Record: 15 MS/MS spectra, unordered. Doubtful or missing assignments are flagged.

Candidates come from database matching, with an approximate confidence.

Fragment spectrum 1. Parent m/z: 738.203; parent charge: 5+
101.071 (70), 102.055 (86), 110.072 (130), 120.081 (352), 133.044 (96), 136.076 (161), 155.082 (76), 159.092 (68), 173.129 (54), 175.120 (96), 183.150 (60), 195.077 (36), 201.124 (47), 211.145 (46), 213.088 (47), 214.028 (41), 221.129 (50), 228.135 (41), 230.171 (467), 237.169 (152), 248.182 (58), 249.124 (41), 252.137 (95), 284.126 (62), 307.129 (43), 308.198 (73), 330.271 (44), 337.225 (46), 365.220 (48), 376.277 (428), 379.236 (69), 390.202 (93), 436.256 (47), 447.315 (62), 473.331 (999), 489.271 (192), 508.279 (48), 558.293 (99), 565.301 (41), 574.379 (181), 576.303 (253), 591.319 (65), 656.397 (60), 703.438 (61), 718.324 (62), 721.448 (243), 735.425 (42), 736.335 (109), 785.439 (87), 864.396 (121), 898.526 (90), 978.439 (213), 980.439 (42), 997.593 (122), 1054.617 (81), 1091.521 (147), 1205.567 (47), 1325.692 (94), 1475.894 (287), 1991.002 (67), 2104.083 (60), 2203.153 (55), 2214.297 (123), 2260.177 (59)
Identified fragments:
376.277 → y1 +K(+229.16)
473.331 → y2 +P
237.169 → y2++
574.379 → y3 +T
721.448 → y4 +F
390.202 → b1 +(+229.16)-C(+57.02)
489.271 → b2 +V
576.303 → b3 +S
736.335 → b4 +C(+57.02)
864.396 → b5 +Q
978.439 → b6 +N
1091.521 → b7 +L
1205.567 → b8 +N
703.438 → y4-H2O
558.293 → b3-H2O
718.324 → b4-H2O
155.082 → internal-GP
173.129 → internal-TV-CO
183.150 → internal-PL-CO
201.124 → internal-TV
211.145 → internal-PL
221.129 → internal-FT-CO
228.135 → internal-NL
249.124 → internal-FT
252.137 → internal-GPP
308.198 → internal-PPL
365.220 → internal-GPPL
379.236 → internal-PPLA
508.279 → internal-PPLAE
656.397 → internal-PSNK(+229.16)
785.439 → internal-PSNK(+229.16)E
898.526 → internal-PSNK(+229.16)EL
101.071 → Q immonium
102.055 → E immonium
120.081 → F immonium
133.044 → C(cam) immonium
230.171 → cleaved tag
Top candidate: (+229.16)-C(+57.02)VSC(+57.02)QNLNPSNK(+229.16)ELVGPPLAETVFTPK(+229.16)
ID confidence: 90%

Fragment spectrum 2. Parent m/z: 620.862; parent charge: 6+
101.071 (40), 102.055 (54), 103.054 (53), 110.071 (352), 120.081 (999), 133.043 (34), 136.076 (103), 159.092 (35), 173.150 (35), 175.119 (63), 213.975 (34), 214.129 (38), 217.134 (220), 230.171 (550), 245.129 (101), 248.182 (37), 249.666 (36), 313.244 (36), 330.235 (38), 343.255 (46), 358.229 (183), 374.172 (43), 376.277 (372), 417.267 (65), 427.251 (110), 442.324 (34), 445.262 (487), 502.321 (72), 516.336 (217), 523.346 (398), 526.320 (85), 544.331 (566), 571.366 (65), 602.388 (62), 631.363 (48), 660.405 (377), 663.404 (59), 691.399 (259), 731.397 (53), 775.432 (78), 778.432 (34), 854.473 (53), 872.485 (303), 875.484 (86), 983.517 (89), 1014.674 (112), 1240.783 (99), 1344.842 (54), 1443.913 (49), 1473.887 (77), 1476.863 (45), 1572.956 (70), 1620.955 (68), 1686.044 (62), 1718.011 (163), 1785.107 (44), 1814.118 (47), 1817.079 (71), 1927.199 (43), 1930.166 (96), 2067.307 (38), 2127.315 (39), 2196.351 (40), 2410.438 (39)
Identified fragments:
376.277 → y1 +K(+229.16)
523.346 → y2 +F
660.405 → y3 +H
775.432 → y4 +D
872.485 → y5 +P
358.229 → b1 +(+229.16)-Q
445.262 → b2 +S
544.331 → b3 +V
691.399 → b4 +F
854.473 → y5-H2O
983.517 → y6-H2O
427.251 → b2-H2O
526.320 → b3-H2O
330.235 → a1
417.267 → a2
516.336 → a3
663.404 → a4
217.134 → internal-FP-CO
245.129 → internal-FP
374.172 → internal-PFE
502.321 → internal-SGK(+229.16)
602.388 → internal-K(+229.16)PF
631.363 → internal-ESGK(+229.16)
875.484 → internal-PFESGK(+229.16)
101.071 → Q immonium
102.055 → E immonium
110.071 → H immonium
120.081 → F immonium
230.171 → cleaved tag
Top candidate: (+229.16)-QSVFPFESGK(+229.16)PFK(+229.16)IQVLVEPDHFK(+229.16)
ID confidence: 90%

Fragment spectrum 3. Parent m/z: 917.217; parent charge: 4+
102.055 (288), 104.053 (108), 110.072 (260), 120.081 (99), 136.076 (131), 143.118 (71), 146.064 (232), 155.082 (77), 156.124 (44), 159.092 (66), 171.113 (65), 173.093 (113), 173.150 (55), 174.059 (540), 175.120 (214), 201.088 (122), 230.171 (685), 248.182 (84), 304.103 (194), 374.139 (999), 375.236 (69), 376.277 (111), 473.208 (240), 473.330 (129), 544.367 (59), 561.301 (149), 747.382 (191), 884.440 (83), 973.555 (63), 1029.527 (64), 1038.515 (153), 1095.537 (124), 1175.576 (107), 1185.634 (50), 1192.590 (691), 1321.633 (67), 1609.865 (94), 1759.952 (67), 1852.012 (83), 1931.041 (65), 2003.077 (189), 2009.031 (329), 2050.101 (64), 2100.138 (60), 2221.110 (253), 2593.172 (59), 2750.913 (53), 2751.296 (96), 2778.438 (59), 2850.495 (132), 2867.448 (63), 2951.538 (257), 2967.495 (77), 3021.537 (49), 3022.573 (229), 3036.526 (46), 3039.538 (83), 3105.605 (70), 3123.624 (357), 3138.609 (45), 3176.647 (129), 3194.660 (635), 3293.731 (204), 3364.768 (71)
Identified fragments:
175.120 → y1 +R
375.236 → y3 +LS
561.301 → y5 +GE
747.382 → y6 +W
884.440 → y7 +H
1038.515 → y9 +PG
1095.537 → y10 +G
1192.590 → y11 +P
1321.633 → y12 +E
2009.031 → y16
2221.110 → y18 +PD
1175.576 → y19++ +E
2778.438 → y21 +AK(+229.16)
174.059 → b1 +(+42.01)-M
374.139 → b3 +EA
473.208 → b4 +V
3176.647 → y26-NH3
146.064 → a1
143.118 → internal-AV-CO
155.082 → internal-PG
171.113 → internal-AV
173.093 → internal-AT
201.088 → internal-EA
102.055 → E immonium
104.053 → M immonium
110.072 → H immonium
159.092 → W immonium
230.171 → cleaved tag
Top candidate: (+42.01)-MEAVATATAAK(+229.16)EPDK(+229.16)GC(+57.02)IEPGPGHWGELSR
ID confidence: 99%

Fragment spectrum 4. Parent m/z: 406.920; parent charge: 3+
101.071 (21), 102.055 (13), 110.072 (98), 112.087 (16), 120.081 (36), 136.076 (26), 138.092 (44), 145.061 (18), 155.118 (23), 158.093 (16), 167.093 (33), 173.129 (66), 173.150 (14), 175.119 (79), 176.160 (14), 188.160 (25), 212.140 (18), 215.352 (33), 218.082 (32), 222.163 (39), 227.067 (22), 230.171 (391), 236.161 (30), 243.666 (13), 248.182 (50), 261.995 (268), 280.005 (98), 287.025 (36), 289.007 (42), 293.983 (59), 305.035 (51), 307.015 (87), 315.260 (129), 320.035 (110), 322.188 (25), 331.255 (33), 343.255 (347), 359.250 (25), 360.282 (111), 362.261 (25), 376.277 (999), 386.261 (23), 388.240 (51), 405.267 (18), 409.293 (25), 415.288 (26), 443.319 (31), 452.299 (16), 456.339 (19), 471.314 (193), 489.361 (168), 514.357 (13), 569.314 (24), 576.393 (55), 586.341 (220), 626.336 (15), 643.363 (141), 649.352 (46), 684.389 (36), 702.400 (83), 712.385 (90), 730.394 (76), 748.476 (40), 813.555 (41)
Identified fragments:
376.277 → y1 +K(+229.16)
489.361 → y2 +I
576.393 → y3 +S
343.255 → b1 +(+229.16)-L
471.314 → b2 +Q
586.341 → b3 +D
643.363 → b4 +G
730.394 → b5 +S
359.250 → y1-NH3
569.314 → b3-NH3
626.336 → b4-NH3
712.385 → b5-H2O
315.260 → a1
443.319 → a2
702.400 → a5
145.061 → internal-GS
101.071 → Q immonium
230.171 → cleaved tag
Top candidate: (+229.16)-LQDGSIK(+229.16)
ID confidence: 99%

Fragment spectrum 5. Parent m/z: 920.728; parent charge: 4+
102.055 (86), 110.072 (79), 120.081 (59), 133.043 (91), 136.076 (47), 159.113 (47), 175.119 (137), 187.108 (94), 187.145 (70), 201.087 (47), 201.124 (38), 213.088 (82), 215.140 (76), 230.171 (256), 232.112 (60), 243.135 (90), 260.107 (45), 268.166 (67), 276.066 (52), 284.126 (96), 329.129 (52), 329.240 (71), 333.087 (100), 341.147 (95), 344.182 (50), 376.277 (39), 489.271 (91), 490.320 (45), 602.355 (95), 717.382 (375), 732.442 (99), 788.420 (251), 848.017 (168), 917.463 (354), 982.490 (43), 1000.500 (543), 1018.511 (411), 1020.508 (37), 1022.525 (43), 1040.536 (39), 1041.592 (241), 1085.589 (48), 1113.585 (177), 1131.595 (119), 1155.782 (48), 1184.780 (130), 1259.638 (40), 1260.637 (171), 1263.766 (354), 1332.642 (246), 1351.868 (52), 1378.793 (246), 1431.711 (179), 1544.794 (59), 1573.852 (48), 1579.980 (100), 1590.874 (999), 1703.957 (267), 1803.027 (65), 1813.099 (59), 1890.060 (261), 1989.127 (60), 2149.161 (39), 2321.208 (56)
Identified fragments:
175.119 → y1 +R
732.442 → y6
1263.766 → y9 +SSK(+229.16)
1378.793 → y10 +D
1590.874 → y12 +PD
1703.957 → y13 +I
1803.027 → y14 +V
1890.060 → y15 +S
1989.127 → y16 +V
2149.161 → y17 +C(+57.02)
2321.208 → y19 +GD
329.240 → b1 +(+229.16)-V
489.271 → b2 +C(+57.02)
602.355 → b3 +I
717.382 → b4 +D
788.420 → b5 +A
917.463 → b6 +E
1018.511 → b7 +T
1131.595 → b8 +L
1260.637 → b9 +E
1573.852 → y12-NH3
1000.500 → b7-H2O
1113.585 → b8-H2O
159.113 → internal-VS-CO
187.108 → internal-VS
187.145 → internal-TL-CO
201.087 → internal-AE
213.088 → internal-PD
215.140 → internal-TL
232.112 → internal-C(+57.02)V-CO
243.135 → internal-LE
260.107 → internal-C(+57.02)V
276.066 → internal-DC(+57.02)
333.087 → internal-GDC(+57.02)
344.182 → internal-ETL
102.055 → E immonium
133.043 → C(cam) immonium
136.076 → Y immonium
230.171 → cleaved tag
Top candidate: (+229.16)-VC(+57.02)IDAETLEVGDC(+57.02)VSVIPDDSSK(+229.16)PLYLAR
ID confidence: 99%

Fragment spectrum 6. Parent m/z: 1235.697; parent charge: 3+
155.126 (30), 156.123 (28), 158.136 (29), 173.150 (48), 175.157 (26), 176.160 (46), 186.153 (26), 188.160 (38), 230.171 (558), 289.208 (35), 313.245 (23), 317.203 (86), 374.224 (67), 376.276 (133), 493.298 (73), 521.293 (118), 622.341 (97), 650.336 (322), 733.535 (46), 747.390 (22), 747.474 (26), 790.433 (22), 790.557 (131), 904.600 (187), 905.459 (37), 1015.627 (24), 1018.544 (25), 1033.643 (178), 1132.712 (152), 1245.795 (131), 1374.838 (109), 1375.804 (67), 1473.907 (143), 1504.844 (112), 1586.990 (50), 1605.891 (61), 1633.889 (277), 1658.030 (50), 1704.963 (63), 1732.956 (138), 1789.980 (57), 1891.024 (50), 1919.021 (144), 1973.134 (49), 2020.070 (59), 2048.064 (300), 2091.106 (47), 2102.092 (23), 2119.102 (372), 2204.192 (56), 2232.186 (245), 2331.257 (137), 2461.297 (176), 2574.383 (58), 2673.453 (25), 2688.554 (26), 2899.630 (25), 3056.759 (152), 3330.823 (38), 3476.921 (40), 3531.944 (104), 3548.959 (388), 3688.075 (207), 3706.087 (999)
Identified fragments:
376.276 → y1 +K(+229.16)
733.535 → y2 +K(+229.16)
790.557 → y3 +G
904.600 → y4 +N
1033.643 → y5 +E
1132.712 → y6 +V
1245.795 → y7 +L
1374.838 → y8 +E
1473.907 → y9 +V
1586.990 → y10 +I
1658.030 → y11 +A
1973.134 → y14 +GEE
317.203 → b1 +(+229.16)-S
374.224 → b2 +G
521.293 → b3 +F
650.336 → b4 +E
747.390 → b5 +P
905.459 → b7 +AS
1018.544 → b8 +L
1375.804 → b9 +K(+229.16)
1504.844 → b10 +E
1633.889 → b11 +E
1732.956 → b12 +V
1789.980 → b13 +G
1919.021 → b14 +E
2048.064 → b15 +E
2119.102 → b16 +A
2232.186 → b17 +I
2331.257 → b18 +V
1015.627 → y5-H2O
2102.092 → b16-NH3
289.208 → a1
493.298 → a3
622.341 → a4
1605.891 → a11
1704.963 → a12
1891.024 → a14
2020.070 → a15
2091.106 → a16
2204.192 → a17
230.171 → cleaved tag
Top candidate: (+229.16)-SGFEPASLK(+229.16)EEVGEEAIVELVENGK(+229.16)K(+229.16)
ID confidence: 99%

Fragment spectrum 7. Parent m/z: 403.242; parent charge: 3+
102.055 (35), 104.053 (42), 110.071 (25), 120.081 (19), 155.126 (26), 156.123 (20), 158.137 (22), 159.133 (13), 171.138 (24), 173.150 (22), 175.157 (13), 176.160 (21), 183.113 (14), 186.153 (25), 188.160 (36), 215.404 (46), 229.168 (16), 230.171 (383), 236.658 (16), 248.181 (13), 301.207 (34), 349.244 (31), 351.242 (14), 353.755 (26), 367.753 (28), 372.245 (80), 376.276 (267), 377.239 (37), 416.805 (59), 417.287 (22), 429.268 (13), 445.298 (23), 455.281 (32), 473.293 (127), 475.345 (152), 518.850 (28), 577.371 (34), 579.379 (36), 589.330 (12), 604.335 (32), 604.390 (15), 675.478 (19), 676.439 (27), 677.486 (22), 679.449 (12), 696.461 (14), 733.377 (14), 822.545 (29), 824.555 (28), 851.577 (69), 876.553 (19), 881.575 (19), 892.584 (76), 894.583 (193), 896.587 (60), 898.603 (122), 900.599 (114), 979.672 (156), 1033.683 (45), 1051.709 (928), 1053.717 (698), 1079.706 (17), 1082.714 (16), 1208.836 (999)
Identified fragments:
376.276 → y1 +K(+229.16)
475.345 → y2 +V
604.390 → y3 +E
301.207 → b1 +(+229.16)-A
372.245 → b2 +A
473.293 → b3 +T
604.335 → b4 +M
733.377 → b5 +E
455.281 → b3-H2O
445.298 → a3
102.055 → E immonium
104.053 → M immonium
230.171 → cleaved tag
Top candidate: (+229.16)-AATMEVK(+229.16)
ID confidence: 90%

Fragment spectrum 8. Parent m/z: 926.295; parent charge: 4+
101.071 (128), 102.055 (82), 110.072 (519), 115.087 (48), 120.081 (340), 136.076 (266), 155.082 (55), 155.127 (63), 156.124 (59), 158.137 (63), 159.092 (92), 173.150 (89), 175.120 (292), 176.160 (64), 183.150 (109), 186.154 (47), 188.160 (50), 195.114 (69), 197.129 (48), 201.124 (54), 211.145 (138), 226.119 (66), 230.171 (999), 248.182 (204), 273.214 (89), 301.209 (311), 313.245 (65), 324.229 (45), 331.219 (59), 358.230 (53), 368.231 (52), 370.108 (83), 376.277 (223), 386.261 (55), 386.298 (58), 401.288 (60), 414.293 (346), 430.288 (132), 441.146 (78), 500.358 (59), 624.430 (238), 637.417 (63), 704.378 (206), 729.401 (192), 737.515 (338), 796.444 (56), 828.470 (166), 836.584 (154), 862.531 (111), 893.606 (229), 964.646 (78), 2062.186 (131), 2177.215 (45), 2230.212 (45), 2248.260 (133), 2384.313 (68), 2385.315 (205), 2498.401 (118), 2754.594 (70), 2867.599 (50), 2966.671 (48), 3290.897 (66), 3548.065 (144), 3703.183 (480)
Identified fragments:
175.120 → y1 +R
704.378 → y6
2384.313 → y17
301.209 → b1 +(+229.16)-A
414.293 → b2 +L
624.430 → b4 +PL
737.515 → b5 +I
836.584 → b6 +V
893.606 → b7 +G
964.646 → b8 +A
368.231 → y3-NH3
2230.212 → y16-NH3
273.214 → a1
386.298 → a2
324.229 → internal-LPL
101.071 → Q immonium
102.055 → E immonium
110.072 → H immonium
230.171 → cleaved tag
Top candidate: (+229.16)-ALPLIVGAQLIHADK(+229.16)LGEK(+229.16)VEDSTMPIR
ID confidence: 90%

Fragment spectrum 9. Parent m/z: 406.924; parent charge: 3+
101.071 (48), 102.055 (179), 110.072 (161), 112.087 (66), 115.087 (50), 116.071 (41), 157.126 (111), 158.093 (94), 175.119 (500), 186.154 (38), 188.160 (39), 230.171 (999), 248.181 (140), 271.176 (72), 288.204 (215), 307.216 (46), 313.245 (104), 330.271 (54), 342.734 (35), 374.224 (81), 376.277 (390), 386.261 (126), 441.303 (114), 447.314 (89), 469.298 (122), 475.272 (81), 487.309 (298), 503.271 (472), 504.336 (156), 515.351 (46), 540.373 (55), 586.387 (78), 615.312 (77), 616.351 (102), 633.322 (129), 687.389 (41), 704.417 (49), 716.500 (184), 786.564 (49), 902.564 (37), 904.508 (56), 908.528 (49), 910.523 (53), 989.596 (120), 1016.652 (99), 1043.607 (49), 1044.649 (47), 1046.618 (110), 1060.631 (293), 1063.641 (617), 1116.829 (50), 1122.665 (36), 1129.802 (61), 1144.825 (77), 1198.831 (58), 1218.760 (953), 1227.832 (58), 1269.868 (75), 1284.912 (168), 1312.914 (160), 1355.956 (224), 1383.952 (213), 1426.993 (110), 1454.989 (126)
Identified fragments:
175.119 → y1 +R
716.500 → y4 +LAK(+229.16)
902.564 → y6 +GE
374.224 → b2 +(+229.16)-SG
503.271 → b3 +E
616.351 → b4 +L
687.389 → b5 +A
1044.649 → b6 +K(+229.16)
158.093 → y1-NH3
515.351 → y2-NH3
586.387 → y3-NH3
475.272 → a3
1016.652 → a6
1218.760 → precursor
102.055 → E immonium
112.087 → R-NH3 immonium
230.171 → cleaved tag
Top candidate: (+229.16)-SGELAK(+229.16)R
ID confidence: 98%

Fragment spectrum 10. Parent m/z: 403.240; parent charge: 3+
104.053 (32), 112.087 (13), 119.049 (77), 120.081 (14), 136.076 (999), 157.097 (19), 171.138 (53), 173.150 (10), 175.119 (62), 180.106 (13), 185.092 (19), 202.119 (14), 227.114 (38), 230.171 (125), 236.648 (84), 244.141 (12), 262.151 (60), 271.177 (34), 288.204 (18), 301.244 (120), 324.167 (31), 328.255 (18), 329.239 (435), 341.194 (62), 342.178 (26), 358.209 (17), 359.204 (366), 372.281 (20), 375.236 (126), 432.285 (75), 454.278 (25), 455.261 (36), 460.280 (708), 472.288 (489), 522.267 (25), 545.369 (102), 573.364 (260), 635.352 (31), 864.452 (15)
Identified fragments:
288.204 → y2 +RI
375.236 → y3 +S
472.288 → y4 +P
236.648 → y4++
635.352 → y5 +Y
329.239 → b1 +(+229.16)-V
460.280 → b2 +M
573.364 → b3 +L
271.177 → y2-NH3
358.209 → y3-NH3
454.278 → y4-H2O
455.261 → y4-NH3
301.244 → a1
432.285 → a2
545.369 → a3
157.097 → internal-PS-CO
185.092 → internal-PS
244.141 → internal-SR
341.194 → internal-PSR
104.053 → M immonium
112.087 → R-NH3 immonium
136.076 → Y immonium
230.171 → cleaved tag
Top candidate: (+229.16)-VMLYPSRI
ID confidence: 99%

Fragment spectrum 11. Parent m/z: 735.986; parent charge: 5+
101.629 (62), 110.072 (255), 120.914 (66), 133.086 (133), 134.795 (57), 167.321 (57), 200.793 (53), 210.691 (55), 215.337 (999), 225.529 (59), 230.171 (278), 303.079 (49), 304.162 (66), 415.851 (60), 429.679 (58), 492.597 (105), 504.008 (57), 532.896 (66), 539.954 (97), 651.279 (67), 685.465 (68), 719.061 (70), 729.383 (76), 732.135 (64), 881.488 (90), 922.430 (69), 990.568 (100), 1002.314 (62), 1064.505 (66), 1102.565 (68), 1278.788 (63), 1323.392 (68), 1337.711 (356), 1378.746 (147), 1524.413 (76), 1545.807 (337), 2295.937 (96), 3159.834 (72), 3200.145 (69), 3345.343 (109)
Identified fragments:
304.162 → y2 +ER
922.430 → y7
1337.711 → b7
1545.807 → b9 +HA
729.383 → b8-NH3++
110.072 → H immonium
230.171 → cleaved tag
Top candidate: (+229.16)-YNEESQK(+229.16)HAALSLSK(+229.16)EHNPTQYEER
ID confidence: 60%

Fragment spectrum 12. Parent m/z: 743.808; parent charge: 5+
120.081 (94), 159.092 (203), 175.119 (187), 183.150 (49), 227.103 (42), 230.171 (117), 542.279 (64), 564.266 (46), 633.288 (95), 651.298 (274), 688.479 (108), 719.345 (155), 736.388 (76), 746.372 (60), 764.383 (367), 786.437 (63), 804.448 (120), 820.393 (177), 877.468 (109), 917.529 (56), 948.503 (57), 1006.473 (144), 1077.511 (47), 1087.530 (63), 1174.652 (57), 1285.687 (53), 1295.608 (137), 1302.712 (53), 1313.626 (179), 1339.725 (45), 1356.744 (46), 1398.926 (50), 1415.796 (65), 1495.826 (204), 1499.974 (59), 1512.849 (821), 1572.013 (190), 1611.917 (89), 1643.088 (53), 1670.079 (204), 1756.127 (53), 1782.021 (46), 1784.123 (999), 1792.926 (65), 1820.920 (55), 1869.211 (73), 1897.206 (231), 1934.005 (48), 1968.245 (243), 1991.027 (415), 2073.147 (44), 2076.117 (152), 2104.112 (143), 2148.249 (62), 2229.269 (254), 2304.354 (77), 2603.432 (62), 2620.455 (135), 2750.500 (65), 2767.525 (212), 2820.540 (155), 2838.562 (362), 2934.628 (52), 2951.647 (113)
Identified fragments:
175.119 → y1 +R
688.479 → y3 +K(+229.16)R
1174.652 → y8
1302.712 → y9 +Q
1415.796 → y10 +L
1512.849 → y11 +P
1611.917 → y12 +V
1782.021 → y14 +GI
2148.249 → y18
2304.354 → y19 +R
2620.455 → y22 +NSD
2767.525 → y23 +F
2838.562 → y24 +A
2951.647 → y25 +I
564.266 → b3 +(+229.16)-SSC(+57.02)
651.298 → b4 +S
764.383 → b5 +L
877.468 → b6 +I
948.503 → b7 +A
1820.920 → b15
1934.005 → b16 +L
1991.027 → b17 +G
2104.112 → b18 +I
1285.687 → y9-NH3
1495.826 → y11-NH3
2603.432 → y22-NH3
2750.500 → y23-NH3
2820.540 → y24-H2O
2934.628 → y25-NH3
633.288 → b4-H2O
746.372 → b5-H2O
736.388 → a5
1792.926 → a15
2076.117 → a18
120.081 → F immonium
230.171 → cleaved tag
Top candidate: (+229.16)-SSC(+57.02)SLIAFNSDRPGVLGIVPLQGQGEDK(+229.16)RR
ID confidence: 99%

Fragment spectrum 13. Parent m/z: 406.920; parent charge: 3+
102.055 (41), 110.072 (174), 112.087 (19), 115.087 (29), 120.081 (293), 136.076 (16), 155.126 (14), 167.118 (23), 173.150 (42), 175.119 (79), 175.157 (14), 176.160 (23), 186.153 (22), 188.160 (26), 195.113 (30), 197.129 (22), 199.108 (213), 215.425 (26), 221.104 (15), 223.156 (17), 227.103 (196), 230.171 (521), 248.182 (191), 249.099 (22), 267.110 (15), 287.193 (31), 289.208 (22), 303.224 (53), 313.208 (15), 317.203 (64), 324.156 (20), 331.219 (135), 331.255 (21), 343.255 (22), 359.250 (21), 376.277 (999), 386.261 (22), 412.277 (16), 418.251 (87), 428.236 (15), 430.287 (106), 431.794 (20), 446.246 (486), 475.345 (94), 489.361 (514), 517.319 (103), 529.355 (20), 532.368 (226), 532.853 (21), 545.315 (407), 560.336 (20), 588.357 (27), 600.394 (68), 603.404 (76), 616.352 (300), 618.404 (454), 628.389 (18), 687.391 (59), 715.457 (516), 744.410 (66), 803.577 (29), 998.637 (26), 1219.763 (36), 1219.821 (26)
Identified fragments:
376.277 → y1 +K(+229.16)
475.345 → y2 +V
532.368 → y3 +G
603.404 → y4 +A
317.203 → b1 +(+229.16)-S
446.246 → b2 +E
545.315 → b3 +V
616.352 → b4 +A
687.391 → b5 +A
744.410 → b6 +G
359.250 → y1-NH3
428.236 → b2-H2O
289.208 → a1
418.251 → a2
517.319 → a3
588.357 → a4
102.055 → E immonium
230.171 → cleaved tag
Top candidate: (+229.16)-SEVAAGVK(+229.16)
ID confidence: 99%

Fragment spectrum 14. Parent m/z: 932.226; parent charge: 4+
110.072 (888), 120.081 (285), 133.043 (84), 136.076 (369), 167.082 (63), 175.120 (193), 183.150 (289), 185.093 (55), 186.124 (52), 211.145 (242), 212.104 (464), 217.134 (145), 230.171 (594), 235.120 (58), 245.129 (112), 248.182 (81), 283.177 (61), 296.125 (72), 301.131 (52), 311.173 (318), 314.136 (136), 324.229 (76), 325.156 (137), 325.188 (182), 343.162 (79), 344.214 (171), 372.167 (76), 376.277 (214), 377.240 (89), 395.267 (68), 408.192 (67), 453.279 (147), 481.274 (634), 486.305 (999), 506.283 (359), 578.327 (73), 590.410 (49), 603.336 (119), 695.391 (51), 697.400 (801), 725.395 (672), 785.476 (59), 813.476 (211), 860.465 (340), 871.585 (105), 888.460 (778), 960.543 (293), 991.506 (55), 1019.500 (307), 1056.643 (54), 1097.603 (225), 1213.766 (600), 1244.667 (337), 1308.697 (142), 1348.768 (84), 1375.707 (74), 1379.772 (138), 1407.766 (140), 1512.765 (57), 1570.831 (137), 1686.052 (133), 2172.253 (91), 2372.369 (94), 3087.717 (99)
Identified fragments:
175.120 → y1 +R
486.305 → y4 +PTI
1244.667 → y11
1375.707 → y12 +M
1512.765 → y13 +H
344.214 → b1 +(+229.16)-N
481.274 → b2 +H
578.327 → b3 +P
725.395 → b4 +F
888.460 → b5 +Y
1019.500 → b6 +M
186.124 → y3-H2O++
453.279 → a2
697.400 → a4
860.465 → a5
991.506 → a6
183.150 → internal-PL-CO
211.145 → internal-PL
212.104 → internal-NP
217.134 → internal-PF-CO
235.120 → internal-HP
245.129 → internal-PF
296.125 → internal-PTD-H2O
301.131 → internal-YH
314.136 → internal-PTD
324.229 → internal-PLL
325.188 → internal-PLN
372.167 → internal-AYH
395.267 → internal-PLLA
408.192 → internal-PFY
695.391 → internal-PLLAYH
110.072 → H immonium
120.081 → F immonium
136.076 → Y immonium
230.171 → cleaved tag
Top candidate: (+229.16)-NHPFYMPLNPTDPLLAYHMPGLYNVDPTIR
ID confidence: 90%

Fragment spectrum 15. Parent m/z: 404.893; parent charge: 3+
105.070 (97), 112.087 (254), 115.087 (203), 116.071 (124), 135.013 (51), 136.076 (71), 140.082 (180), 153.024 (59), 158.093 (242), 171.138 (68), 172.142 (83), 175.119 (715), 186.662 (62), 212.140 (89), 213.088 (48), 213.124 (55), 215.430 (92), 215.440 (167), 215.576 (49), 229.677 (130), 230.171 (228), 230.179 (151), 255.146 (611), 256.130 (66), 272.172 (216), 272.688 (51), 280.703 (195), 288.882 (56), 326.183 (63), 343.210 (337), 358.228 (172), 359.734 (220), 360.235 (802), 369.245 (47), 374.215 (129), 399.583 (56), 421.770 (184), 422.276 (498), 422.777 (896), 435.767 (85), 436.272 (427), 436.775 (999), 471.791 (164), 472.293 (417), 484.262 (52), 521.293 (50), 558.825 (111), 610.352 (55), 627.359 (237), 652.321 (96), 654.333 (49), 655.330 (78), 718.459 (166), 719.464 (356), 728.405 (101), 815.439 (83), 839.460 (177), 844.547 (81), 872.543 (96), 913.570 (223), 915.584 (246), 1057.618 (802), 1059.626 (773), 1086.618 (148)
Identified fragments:
175.119 → y1 +R
374.215 → y4 +GAA
839.460 → b6
484.262 → b8++ +GA
158.093 → y1-NH3
610.352 → b4-NH3
112.087 → R-NH3 immonium
230.171 → cleaved tag
Top candidate: (+229.16)-RPSGPDGAAR
ID confidence: 90%

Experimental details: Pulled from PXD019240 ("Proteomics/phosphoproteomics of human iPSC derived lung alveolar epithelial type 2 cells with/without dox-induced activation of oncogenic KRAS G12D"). Sample from Homo sapiens. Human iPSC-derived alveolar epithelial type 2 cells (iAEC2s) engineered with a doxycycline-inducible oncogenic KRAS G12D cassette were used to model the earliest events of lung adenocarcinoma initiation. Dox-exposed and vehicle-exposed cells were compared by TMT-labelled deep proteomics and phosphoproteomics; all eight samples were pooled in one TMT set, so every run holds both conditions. Digestion: trypsin. Run on Q Exactive HF-X. Peaks come from MaxQuant's processed lists, in which most multiply charged fragments are given as 1+.